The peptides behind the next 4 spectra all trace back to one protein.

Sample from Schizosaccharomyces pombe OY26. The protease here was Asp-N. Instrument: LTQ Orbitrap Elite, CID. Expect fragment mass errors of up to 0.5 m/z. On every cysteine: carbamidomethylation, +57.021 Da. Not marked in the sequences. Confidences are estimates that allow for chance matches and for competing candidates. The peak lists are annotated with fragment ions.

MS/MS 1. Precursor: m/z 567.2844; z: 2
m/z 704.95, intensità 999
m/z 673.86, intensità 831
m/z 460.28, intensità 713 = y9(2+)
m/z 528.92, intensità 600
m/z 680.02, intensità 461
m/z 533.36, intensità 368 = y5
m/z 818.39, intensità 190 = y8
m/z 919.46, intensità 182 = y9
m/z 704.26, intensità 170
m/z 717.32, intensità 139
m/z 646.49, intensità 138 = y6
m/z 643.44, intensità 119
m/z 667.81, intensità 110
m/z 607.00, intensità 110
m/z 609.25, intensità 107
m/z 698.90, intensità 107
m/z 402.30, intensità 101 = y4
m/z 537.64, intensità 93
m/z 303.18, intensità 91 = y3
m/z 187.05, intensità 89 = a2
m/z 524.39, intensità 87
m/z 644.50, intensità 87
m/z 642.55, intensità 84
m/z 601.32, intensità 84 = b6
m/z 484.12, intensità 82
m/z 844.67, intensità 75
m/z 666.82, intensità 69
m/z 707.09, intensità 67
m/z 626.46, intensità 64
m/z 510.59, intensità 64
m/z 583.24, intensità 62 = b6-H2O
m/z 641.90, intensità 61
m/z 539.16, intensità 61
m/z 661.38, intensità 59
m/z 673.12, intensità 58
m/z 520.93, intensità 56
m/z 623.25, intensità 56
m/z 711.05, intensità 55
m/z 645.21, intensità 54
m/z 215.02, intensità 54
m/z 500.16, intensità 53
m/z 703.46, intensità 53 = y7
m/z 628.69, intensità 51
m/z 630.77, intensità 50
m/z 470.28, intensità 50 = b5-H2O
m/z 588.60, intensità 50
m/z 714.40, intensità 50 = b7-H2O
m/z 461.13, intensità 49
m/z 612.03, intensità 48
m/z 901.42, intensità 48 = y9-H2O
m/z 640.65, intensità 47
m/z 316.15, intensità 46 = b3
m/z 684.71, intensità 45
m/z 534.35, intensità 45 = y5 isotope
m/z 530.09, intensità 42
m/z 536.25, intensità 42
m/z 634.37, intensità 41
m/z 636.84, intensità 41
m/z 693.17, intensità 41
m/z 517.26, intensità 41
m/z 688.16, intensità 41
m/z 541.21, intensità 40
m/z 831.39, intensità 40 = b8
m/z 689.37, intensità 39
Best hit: DVTDGIMVARG - 99%

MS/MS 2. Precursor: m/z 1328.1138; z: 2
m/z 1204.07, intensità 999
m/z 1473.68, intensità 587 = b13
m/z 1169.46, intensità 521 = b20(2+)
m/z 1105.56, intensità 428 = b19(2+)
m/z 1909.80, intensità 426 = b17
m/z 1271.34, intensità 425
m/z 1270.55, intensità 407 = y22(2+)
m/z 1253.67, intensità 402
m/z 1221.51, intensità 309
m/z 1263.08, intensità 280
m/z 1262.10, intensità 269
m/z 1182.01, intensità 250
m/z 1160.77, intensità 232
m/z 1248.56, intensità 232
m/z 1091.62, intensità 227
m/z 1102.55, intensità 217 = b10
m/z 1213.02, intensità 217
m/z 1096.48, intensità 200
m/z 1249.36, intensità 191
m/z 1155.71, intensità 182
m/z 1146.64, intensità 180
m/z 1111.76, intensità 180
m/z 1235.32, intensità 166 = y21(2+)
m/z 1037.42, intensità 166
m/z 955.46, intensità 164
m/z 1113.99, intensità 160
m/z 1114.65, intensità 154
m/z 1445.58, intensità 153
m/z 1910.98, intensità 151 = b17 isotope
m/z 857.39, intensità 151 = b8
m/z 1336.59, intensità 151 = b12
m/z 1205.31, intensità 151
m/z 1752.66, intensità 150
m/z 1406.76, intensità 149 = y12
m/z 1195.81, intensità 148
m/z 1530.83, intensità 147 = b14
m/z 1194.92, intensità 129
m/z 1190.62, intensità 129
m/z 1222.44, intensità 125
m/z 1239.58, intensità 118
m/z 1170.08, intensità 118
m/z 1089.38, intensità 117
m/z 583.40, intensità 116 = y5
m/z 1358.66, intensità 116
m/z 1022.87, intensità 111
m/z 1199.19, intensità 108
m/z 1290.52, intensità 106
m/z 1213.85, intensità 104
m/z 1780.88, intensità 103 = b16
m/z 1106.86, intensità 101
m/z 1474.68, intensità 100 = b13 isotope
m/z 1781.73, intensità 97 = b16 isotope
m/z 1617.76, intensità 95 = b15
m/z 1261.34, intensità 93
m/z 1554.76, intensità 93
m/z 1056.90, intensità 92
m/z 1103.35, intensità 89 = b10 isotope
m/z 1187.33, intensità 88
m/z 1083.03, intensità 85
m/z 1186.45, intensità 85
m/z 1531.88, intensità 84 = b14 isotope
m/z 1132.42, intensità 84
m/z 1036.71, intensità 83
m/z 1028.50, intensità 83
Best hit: DAGMNIVRMNFSHGSYEYHQSVI - 99%

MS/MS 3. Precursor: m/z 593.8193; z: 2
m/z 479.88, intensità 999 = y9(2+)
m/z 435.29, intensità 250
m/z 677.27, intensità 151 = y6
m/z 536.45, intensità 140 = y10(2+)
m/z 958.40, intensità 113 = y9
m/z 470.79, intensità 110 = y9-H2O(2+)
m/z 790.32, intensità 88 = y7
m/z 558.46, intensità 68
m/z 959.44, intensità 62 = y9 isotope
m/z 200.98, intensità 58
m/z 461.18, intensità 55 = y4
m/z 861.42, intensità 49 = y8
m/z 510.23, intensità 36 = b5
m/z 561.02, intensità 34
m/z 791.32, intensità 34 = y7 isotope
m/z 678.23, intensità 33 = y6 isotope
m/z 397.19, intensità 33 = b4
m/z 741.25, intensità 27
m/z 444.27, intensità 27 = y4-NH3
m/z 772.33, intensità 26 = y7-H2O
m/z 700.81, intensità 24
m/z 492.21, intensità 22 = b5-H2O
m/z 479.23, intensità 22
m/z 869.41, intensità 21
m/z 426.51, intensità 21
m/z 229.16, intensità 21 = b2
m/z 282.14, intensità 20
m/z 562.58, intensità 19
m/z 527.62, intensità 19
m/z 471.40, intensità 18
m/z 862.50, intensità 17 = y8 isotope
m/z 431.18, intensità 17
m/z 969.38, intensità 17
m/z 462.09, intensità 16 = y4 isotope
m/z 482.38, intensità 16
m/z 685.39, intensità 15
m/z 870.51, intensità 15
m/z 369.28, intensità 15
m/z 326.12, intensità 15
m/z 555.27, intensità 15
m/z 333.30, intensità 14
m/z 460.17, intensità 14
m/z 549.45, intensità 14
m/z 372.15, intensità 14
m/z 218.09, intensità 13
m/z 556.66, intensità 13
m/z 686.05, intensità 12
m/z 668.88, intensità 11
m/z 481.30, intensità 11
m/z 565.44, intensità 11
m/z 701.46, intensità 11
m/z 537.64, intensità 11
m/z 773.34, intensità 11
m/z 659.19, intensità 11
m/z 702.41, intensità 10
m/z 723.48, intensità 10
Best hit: DLPALSEKDKA - 99%

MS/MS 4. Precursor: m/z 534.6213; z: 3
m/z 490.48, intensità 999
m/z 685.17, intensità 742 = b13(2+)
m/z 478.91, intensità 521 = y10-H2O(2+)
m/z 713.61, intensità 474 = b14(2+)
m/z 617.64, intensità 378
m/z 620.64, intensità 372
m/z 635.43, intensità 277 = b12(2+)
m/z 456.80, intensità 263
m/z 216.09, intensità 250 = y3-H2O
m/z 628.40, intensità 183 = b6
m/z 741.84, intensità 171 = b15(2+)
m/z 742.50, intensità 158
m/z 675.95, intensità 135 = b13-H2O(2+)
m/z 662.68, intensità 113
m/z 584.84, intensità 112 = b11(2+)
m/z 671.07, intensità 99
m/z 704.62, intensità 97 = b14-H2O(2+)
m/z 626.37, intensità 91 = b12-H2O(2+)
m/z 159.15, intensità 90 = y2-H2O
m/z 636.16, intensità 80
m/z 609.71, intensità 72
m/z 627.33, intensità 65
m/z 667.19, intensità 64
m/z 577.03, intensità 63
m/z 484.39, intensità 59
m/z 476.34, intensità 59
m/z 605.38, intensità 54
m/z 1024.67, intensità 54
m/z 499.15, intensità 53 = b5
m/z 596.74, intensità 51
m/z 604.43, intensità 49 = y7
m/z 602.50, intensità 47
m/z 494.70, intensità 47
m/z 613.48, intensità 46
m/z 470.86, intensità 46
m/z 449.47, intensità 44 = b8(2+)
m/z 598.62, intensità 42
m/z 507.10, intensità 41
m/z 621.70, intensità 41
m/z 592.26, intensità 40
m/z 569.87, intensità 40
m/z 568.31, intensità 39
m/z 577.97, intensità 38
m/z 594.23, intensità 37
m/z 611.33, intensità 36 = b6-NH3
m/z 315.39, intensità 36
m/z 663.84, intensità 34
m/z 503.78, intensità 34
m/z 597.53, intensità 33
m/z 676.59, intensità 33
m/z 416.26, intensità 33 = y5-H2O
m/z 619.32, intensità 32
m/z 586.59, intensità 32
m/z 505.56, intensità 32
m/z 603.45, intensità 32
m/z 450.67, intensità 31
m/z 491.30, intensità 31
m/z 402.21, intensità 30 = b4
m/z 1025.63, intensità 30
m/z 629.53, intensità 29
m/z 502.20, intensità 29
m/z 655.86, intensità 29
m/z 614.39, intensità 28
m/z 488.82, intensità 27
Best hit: DTKGPEIRTGLTVGGT - 99%

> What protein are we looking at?
Pyruvate kinase (pyk1, Q10208).

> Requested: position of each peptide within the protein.
DAGMNIVRMNFSHGSYEYHQSVI (49-71), DTKGPEIRTGLTVGGT (91-106), DLPALSEKDKA (194-204), DVTDGIMVARG (262-272).

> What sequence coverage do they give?
The covered part amounts to 61 of 509 residues (12%).